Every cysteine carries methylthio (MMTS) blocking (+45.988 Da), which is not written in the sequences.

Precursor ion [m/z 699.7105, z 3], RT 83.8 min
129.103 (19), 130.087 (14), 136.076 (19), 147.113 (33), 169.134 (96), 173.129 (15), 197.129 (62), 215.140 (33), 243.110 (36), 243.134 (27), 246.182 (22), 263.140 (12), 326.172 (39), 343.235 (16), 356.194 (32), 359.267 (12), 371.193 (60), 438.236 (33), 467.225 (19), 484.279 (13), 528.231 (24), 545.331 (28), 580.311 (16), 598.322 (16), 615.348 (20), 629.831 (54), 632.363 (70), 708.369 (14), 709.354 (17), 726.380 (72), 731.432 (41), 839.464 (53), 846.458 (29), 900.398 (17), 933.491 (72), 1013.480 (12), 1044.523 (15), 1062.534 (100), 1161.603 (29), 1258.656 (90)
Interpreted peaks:
147.113	y1
246.182	y2
359.267	y3
545.331	y5
632.363	y6
731.432	y7
846.458	y8
933.491	y9
1062.534	y10
1161.603	y11
1258.656	y12
629.831	y12++
243.134	b2
371.193	b3
484.279	b4
598.322	b6
726.380	b7
839.464	b8
129.103	y1-H2O
130.087	y1-NH3
1044.523	y10-H2O
580.311	b6-H2O
708.369	b7-H2O
709.354	b7-NH3
215.140	a2
169.134	internal PV-CO
197.129	internal PV
243.110	internal GGQ
326.172	internal PVE
356.194	internal QLGG
528.231	internal PVESD
Likeliest peptide: IEQLGGQIPVESDVSGEIVK (prob. 99%)
Mods: none; Elemental formula: C91H153N23O33; Calculated monoisotopic mass: 2096.1001 Da; Precursor error: +4.6 ppm; Intensity explained: 88%; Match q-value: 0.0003; Measured neutral mass: 2096.110 Da; Termini: one end was not made by the enzyme; Order not fixed by the main ion series: I1-E2, G16-E17

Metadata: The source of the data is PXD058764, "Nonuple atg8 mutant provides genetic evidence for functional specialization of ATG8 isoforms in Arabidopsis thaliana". organism=Arabidopsis thaliana. Sample conditions: strain: Col-0; material: seedlings, 7-day-old; extract: streptavidin pull-down of biotinylated proteins, on-bead trypsin digest. The digesting enzyme was trypsin. Fragmentation by HCD; spectra measured on Orbitrap Exploris 480.